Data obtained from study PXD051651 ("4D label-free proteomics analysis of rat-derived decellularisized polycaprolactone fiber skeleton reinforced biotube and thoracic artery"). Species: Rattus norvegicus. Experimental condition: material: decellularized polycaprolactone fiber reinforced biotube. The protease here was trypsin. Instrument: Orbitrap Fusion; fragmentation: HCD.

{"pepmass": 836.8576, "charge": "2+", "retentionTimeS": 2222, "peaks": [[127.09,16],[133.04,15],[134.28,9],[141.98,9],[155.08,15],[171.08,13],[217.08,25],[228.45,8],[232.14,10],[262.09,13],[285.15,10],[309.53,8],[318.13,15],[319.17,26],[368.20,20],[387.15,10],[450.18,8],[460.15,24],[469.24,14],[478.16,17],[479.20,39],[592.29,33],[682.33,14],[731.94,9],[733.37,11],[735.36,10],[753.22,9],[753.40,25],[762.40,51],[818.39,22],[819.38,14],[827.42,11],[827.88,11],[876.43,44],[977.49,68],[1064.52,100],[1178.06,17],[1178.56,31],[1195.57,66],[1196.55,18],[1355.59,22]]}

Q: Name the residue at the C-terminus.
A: R, that is, arginine.

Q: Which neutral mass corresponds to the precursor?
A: 1671.701 Da, from (m/z − 1.00728) × 2.

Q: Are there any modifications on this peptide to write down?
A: Yes, as follows: carbamidomethylation on C4 and carbamidomethylation on C12.

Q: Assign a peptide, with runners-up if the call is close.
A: TDTC[Carbamidomethyl]MSTNGLLC[Carbamidomethyl]SGR - 0.99

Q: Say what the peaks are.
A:
133.04	C(cam) immonium
217.08	b2
232.14	y2
262.09	int. TC[Carbamidomethyl]
285.15	int. NGL
318.13	b3
319.17	y3
460.15	b4-H2O
478.16	b4
479.20	y4
592.29	y5
762.40	y7
977.49	y9
1064.52	y10
1195.57	y11
1355.59	y12

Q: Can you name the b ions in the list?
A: b2, b3 and b4.

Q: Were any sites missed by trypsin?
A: No site was missed.

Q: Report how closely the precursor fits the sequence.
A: The calculated value is m/z 836.8580, and the resulting error is -0.5 ppm.